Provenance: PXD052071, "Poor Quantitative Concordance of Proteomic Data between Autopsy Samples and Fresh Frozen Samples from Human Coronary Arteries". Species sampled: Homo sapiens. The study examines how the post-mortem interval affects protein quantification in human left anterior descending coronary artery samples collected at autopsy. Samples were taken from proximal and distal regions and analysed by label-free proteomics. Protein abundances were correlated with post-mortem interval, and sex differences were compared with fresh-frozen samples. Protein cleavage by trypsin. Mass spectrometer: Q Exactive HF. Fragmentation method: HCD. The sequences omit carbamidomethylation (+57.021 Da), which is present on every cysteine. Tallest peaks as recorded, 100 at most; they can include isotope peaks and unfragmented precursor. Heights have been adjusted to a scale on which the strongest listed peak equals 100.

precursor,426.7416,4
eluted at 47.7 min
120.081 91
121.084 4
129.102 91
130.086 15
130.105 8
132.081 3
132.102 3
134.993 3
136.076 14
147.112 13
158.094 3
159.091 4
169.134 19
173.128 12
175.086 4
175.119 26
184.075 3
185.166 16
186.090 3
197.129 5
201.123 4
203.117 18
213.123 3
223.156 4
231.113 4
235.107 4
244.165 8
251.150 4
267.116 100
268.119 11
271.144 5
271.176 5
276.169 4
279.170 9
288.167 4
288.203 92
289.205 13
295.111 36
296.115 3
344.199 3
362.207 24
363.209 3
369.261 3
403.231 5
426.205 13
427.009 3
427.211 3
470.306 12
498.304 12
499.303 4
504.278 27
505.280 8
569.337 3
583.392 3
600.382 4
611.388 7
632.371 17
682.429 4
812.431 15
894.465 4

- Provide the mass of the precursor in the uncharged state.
  The value is 1702.937 Da, the product of (m/z − 1.00728) and 4.

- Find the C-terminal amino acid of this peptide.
  Residue: arginine (R).

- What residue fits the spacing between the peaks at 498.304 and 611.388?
  Observed 113.084, residue mass 113.084, matched to leucine or isoleucine (L/I).

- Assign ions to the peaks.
  y1 at 175.119; y2 at 288.203; y3 at 403.231; y4 at 504.278; y5 at 632.371; y7 at 894.465; b3 at 369.261; b4 at 498.304; b5 at 611.388; b6 at 682.429; y1-NH3 at 158.094; y2-NH3 at 271.176; a2 at 185.166; a4 at 470.306; a5 at 583.392; internal FK at 276.169; immonium F at 120.081; immonium F+i at 121.084; y2+i at 289.205; b4+i at 499.303; y4+i at 505.280

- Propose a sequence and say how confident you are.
  LVREIAQDFKTDLR
Est. probability: 99%

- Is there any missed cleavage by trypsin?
  It contains 2, located after R3 and K10.

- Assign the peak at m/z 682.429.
  Peak m/z 682.429 -> b6: the first 6 residues (LVREIA), charge 1+.

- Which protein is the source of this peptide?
  Histone H3.3 (H3-3A, P84243), residues 71 to 84; it is shared, with other genes numbering 2.